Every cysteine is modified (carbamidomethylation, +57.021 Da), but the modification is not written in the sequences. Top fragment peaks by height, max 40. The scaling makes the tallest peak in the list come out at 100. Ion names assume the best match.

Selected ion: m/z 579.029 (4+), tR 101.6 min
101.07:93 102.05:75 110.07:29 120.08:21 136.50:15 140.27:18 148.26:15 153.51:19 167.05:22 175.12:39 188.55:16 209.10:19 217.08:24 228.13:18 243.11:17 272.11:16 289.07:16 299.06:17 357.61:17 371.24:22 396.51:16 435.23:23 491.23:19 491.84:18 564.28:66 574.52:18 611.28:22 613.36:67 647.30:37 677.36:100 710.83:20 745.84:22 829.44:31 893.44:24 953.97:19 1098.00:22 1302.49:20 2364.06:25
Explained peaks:
  175.12 y1+ +R
  435.23 y3+ +M(+15.99)L
  564.28 y4+ +E
  677.36 y5+ +L
  893.44 y7+ +SE
  228.13 b2+ +IN
  611.28 b10++
  710.83 b12++ +AQ
  371.24 y3-CH4SO+
  613.36 y5-CH4SO+
  829.44 y7-CH4SO+
  745.84 b13-NH3++
  574.52 parent-H2O++++
  101.07 imm. Q
  102.05 imm. E
  110.07 imm. H
Top candidate: INQWQHAIDDAQSELEM(+15.99)LR
Match confidence: highly likely, 90%
Modified residues: oxidation on M17; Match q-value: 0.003; Protein: BMA-IFB-1, isoform b (bma-ifb-1, A0A0J9XVJ6); Residues: 186-204; Measured neutral mass: 2312.087 Da

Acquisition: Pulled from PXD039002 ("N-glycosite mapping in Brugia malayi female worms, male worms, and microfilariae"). The sample analysed here came from Brugia malayi. Conditions of this sample: material: whole worms; time: adult female; treatment: PNGase F deglycosylation in 18O water; extract: total tryptic peptides (no enrichment). Proteolysis: trypsin. The mass spectrometer used was Q Exactive, with HCD as the fragmentation method.